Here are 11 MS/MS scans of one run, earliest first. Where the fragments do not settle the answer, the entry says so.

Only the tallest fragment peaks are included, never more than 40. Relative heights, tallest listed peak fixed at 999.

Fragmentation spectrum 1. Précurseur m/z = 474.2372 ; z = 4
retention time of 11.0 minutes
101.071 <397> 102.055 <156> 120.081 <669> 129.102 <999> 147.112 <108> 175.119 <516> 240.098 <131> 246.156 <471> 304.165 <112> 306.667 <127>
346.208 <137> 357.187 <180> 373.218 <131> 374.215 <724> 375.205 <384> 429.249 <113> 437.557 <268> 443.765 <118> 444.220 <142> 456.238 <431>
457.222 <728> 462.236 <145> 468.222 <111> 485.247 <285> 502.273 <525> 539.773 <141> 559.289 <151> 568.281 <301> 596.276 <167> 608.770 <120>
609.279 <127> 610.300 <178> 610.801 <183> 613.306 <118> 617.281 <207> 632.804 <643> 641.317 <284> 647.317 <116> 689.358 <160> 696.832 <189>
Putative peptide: KTMTFSRPEGEQQQAR [0.99]
Chemical formula: C78H128N26O27S | Taxon: Akkermansia muciniphila | Residues whose order the peaks leave open: K1-T4, F5-E9
Peak assignments: 101.071 = imm. Q, 102.055 = imm. E, 120.081 = imm. F, 175.119 = y1, 246.156 = y2, 357.187 = y3-NH3, 374.215 = y3, 462.236 = b4, 485.247 = y4-NH3, 502.273 = y4, 539.773 = b9++, 568.281 = b10++, 613.306 = y5-NH3, 632.804 = b11++, 696.832 = b12++

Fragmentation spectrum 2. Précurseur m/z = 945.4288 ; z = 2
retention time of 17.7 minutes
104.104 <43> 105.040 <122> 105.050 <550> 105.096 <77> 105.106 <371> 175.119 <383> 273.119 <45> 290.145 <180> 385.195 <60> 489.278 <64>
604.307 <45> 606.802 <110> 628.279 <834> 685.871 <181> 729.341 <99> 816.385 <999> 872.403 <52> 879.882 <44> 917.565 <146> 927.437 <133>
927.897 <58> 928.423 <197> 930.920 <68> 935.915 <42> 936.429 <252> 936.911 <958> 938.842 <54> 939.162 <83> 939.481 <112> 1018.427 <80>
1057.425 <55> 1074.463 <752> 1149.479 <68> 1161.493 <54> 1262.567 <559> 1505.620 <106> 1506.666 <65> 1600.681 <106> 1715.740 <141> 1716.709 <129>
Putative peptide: NNRGADLMSDSPAAAEDR [0.90]
Chemical formula: C73H120N26O31S | Taxon: Akkermansia muciniphila | Residues whose order the peaks leave open: N1-R3, G4-D6, S9-D10, P12-E16
Peak assignments: 175.119 = y1, 273.119 = y2-NH3, 290.145 = y2, 385.195 = b3, 628.279 = b6, 816.385 = y8, 872.403 = b8, 879.882 = y17-NH3++, 936.911 = p-NH3++, 1057.425 = b10-NH3, 1074.463 = b10, 1149.479 = y11, 1161.493 = b11, 1262.567 = y12, 1715.740 = b17

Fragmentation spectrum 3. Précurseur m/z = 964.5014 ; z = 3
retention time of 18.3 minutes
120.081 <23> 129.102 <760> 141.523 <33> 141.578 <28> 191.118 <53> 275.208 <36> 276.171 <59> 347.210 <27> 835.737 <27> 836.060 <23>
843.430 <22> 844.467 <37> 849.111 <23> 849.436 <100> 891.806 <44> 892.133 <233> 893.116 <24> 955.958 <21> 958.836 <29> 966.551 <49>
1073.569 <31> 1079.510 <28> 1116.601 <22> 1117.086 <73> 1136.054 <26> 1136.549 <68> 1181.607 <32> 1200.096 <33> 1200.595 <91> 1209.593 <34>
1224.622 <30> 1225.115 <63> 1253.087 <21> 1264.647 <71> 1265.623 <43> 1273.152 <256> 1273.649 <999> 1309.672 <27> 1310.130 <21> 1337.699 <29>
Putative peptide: AFKPSESSEELPHAERQHMLQAIKK [0.60]
Peak assignments: 120.081 = imm. F, 129.102 = y1-H2O, 191.118 = a2, 275.208 = y2, 347.210 = b3, 891.806 = y23+++, 958.836 = p-NH3+++, 1116.601 = y19++, 1224.622 = y21++, 1225.115 = y21++ isotope, 1264.647 = y22-NH3++, 1273.152 = y22++

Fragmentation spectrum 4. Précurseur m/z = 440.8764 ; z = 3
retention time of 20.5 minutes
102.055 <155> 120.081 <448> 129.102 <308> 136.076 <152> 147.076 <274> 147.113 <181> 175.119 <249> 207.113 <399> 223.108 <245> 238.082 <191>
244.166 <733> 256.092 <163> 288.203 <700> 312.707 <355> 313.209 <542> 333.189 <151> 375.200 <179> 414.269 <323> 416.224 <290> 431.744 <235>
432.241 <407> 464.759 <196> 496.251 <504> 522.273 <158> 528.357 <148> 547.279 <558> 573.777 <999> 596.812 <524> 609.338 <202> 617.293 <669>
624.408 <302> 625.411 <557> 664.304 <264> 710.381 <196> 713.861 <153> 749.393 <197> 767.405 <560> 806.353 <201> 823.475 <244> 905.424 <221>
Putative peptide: SSCDRWGLSGPR [0.99]
Chemical formula: C54H85N19O18S | Taxon: Akkermansia muciniphila | Residues whose order the peaks leave open: R5-L8, S9-P11
Peak assignments: 147.076 = a2, 175.119 = y1, 416.224 = y4, 464.759 = y8++, 522.273 = y9++, 573.777 = y10++, 617.293 = y11++

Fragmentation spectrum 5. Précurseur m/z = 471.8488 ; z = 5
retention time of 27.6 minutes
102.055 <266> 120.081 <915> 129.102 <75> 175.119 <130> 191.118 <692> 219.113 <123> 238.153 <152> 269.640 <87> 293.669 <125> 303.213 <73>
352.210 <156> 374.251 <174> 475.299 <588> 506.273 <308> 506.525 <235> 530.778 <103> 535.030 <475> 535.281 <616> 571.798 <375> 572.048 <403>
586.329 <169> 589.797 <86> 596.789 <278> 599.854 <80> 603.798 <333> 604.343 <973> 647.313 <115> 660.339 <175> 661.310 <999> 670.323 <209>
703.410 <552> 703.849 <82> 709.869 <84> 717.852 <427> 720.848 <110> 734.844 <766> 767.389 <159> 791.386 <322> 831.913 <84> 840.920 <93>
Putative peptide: AFDYRAIDRSSQEIVETAKR [0.90]
Chemical formula: C101H163N31O34 | Taxon: Akkermansia muciniphila | Residues whose order the peaks leave open: A1-F2, D3-I14
Peak assignments: 102.055 = imm. E, 120.081 = imm. F, 175.119 = y1, 191.118 = a2, 219.113 = b2, 238.153 = y4++, 293.669 = y5-H2O++, 303.213 = y2, 352.210 = y6++, 374.251 = y3, 475.299 = y4, 586.329 = y5-H2O, 604.343 = y5, 703.410 = y6

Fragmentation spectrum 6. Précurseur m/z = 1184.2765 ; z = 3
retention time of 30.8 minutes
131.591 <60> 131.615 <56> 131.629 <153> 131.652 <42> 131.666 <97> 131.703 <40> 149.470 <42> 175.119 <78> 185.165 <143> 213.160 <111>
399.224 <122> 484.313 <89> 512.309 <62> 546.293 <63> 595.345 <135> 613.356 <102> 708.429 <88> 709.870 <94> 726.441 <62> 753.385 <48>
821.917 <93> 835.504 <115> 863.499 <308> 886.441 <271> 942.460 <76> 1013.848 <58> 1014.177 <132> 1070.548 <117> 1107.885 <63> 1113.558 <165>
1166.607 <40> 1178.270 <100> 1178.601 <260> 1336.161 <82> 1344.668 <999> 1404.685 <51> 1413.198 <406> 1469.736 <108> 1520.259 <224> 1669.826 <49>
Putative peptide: LVEGITLHPIYNKWDEHSPVMPAGQFPYRR [0.85]
Chemical formula: C164H244N44O43S | Taxon: Akkermansia muciniphila | Residues whose order the peaks leave open: L1-V2, P9-D15, P19-M21, P22-R29
Peak assignments: 175.119 = y1, 185.165 = a2, 213.160 = b2, 399.224 = b4, 484.313 = a5, 512.309 = b5, 546.293 = y9++, 595.345 = b6-H2O, 613.356 = b6, 708.429 = b7-H2O, 709.870 = y12++, 726.441 = b7, 753.385 = y13++, 821.917 = y14++, 835.504 = a8, 863.499 = b8, 886.441 = y15++, 1070.548 = y27+++, 1113.558 = y28+++, 1178.270 = p-H2O+++, 1178.601 = p-NH3+++, 1336.161 = y22-NH3++, 1344.668 = y22++, 1404.685 = y23-NH3++, 1413.198 = y23++, 1469.736 = y24++, 1520.259 = y25++, 1669.826 = y28++

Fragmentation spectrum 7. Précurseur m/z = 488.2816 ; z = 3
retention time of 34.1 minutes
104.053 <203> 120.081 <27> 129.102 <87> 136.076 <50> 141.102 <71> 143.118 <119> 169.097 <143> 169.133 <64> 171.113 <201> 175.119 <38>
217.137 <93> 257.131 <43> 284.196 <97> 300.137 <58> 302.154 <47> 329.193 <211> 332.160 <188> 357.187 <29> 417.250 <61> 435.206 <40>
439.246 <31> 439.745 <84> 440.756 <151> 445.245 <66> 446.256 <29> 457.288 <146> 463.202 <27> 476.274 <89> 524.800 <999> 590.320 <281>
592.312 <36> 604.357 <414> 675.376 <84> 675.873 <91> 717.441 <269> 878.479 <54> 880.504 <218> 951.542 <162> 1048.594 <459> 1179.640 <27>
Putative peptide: IGIMPAYIFKPGR [0.99]
Chemical formula: C70H111N17O15S | Taxon: Akkermansia muciniphila | Residues whose order the peaks leave open: P11-G12
Peak assignments: 104.053 = imm. M, 120.081 = imm. F, 136.076 = imm. Y, 141.102 = internal PA-CO, 143.118 = a2, 169.097 = internal PA, 171.113 = b2, 175.119 = y1, 284.196 = b3, 300.137 = internal MPA, 302.154 = internal GIM, 329.193 = y3, 332.160 = internal PAY, 440.756 = y7++, 445.245 = internal PAYI, 457.288 = y4, 463.202 = internal MPAY, 476.274 = y8++, 524.800 = y9++, 590.320 = y10++, 592.312 = internal PAYIF, 604.357 = y5, 675.376 = y12++, 675.873 = y12++ isotope, 717.441 = y6, 880.504 = y7, 951.542 = y8, 1048.594 = y9, 1179.640 = y10

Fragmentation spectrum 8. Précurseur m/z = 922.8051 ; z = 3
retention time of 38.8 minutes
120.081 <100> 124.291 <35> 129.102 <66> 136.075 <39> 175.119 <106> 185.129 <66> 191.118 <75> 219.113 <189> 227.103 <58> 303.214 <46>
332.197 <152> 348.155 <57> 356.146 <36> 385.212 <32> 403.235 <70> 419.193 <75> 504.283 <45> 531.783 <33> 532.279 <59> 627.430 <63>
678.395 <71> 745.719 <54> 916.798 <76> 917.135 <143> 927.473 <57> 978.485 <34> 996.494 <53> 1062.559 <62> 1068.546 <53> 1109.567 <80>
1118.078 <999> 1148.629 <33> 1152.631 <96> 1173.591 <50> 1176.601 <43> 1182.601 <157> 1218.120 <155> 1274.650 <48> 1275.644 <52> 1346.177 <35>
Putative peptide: FALAEPGNIYNRLMNPTADVFEKR [0.90]
Chemical formula: C124H192N34O36S | Taxon: Akkermansia muciniphila | Residues whose order the peaks leave open: F1-A2, P6-I9, Y10-M14, P16-D19, V20-E22
Peak assignments: 120.081 = imm. F, 136.075 = imm. Y, 175.119 = y1, 185.129 = internal AL, 191.118 = a2, 219.113 = b2, 227.103 = internal EP, 303.214 = y2, 332.197 = b3, 385.212 = internal ALAE, 403.235 = b4, 504.283 = a5, 531.783 = y9++, 532.279 = b5, 678.395 = y5, 916.798 = p-H2O+++, 917.135 = p-NH3+++, 927.473 = y15++, 978.485 = b18-H2O++, 1062.559 = y9, 1109.567 = y19-NH3++, 1118.078 = y19++, 1173.591 = y20-H2O++, 1176.601 = y10, 1182.601 = y20++, 1218.120 = y21++, 1274.650 = y22++

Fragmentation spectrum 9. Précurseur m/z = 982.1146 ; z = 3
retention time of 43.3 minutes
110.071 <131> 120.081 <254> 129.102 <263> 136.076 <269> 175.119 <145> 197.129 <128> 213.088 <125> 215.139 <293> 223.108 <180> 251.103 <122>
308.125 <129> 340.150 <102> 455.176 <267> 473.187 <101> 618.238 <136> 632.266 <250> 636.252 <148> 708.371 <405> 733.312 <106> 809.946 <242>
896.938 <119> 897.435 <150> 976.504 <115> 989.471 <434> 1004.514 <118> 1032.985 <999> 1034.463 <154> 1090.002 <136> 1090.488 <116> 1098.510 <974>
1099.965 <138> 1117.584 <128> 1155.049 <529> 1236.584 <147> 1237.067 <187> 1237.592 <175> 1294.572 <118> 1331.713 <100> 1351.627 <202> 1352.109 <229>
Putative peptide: ELDDYLMSGQMMDAAQAMHALYRQR [0.90]
Chemical formula: C123H194N36O40S4 | Taxon: Akkermansia muciniphila | Residues whose order the peaks leave open: E1-L2, G9-Q10, M11-D13, A14-Q24
Peak assignments: 110.071 = imm. H, 136.076 = imm. Y, 175.119 = y1, 215.139 = a2, 340.150 = b3-H2O, 455.176 = b4-H2O, 473.187 = b4, 618.238 = b5-H2O, 636.252 = b5, 708.371 = y12++, 896.938 = y15++, 897.435 = y15++ isotope, 989.471 = y17++, 1032.985 = y18++, 1090.002 = y19-NH3++, 1098.510 = y19++, 1155.049 = y20++, 1236.584 = y21++, 1351.627 = y23++

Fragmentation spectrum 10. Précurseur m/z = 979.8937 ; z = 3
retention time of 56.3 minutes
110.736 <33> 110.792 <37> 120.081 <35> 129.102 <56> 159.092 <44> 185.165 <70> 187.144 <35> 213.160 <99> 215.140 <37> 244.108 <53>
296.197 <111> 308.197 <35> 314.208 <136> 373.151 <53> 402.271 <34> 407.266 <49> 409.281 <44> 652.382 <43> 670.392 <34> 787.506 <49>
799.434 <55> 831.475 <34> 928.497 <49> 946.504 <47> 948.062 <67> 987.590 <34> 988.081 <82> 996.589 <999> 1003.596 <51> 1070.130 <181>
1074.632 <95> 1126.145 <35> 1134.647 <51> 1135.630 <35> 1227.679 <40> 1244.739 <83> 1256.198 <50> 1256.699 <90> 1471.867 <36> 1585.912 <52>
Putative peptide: VLTLGWEFPPLVNGGLGIACLGLSKALAK [0.99]
Chemical formula: C138H225N33O35S | Taxon: Akkermansia muciniphila | Residues whose order the peaks leave open: V1-L2, P10-V12, G14-L16, G17-I18, C20-L21, G22-K25, A26-K29
Peak assignments: 120.081 = imm. F, 129.102 = y1-H2O, 159.092 = imm. W, 185.165 = a2, 187.144 = internal LT-CO, 213.160 = b2, 215.140 = internal LT, 244.108 = internal GW, 296.197 = b3-H2O, 308.197 = internal PPL, 314.208 = b3, 373.151 = internal GWE, 402.271 = y4, 407.266 = internal PPLV, 409.281 = b4-H2O, 652.382 = b6-H2O, 670.392 = b6, 787.506 = y8, 799.434 = b7, 928.497 = b8-H2O, 946.504 = b8, 948.062 = y20++, 987.590 = y21-H2O++, 988.081 = y21-NH3++, 996.589 = y21++, 1003.596 = y10, 1070.130 = y22++, 1074.632 = y11, 1134.647 = y23++, 1227.679 = y24++, 1244.739 = y13, 1256.198 = y25++, 1256.699 = y25++ isotope, 1471.867 = y16, 1585.912 = y17

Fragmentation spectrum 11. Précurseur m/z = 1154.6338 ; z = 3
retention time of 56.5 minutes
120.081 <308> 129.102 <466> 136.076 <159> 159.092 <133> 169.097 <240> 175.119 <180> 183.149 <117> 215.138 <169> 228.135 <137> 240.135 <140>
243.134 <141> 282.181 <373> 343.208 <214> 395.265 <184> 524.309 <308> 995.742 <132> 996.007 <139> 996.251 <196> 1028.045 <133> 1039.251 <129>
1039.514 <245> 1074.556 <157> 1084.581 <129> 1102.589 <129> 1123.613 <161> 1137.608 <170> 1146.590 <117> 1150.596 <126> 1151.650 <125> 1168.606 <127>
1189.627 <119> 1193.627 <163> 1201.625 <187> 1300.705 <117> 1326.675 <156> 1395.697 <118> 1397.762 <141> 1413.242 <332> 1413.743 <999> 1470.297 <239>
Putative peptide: ELPALLPEVDAFIGPDQITKLPEIITQVMDR [0.60]
Peak assignments: 120.081 = imm. F, 175.119 = y1, 215.138 = a2, 243.134 = b2, 282.181 = internal LPA, 395.265 = internal LPAL, 524.309 = b5, 1201.625 = y10, 1300.705 = b24++, 1413.242 = y25++, 1413.743 = y25++ isotope

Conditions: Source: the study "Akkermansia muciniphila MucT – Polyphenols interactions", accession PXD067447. The origin of the sample is Akkermansia muciniphila ATCC BAA-835. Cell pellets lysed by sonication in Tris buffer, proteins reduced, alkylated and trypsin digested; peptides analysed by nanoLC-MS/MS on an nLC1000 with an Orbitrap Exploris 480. Enzymatic digestion was performed using trypsin. Mass spectrometer: Orbitrap Exploris 480. Fragmentation method: HCD.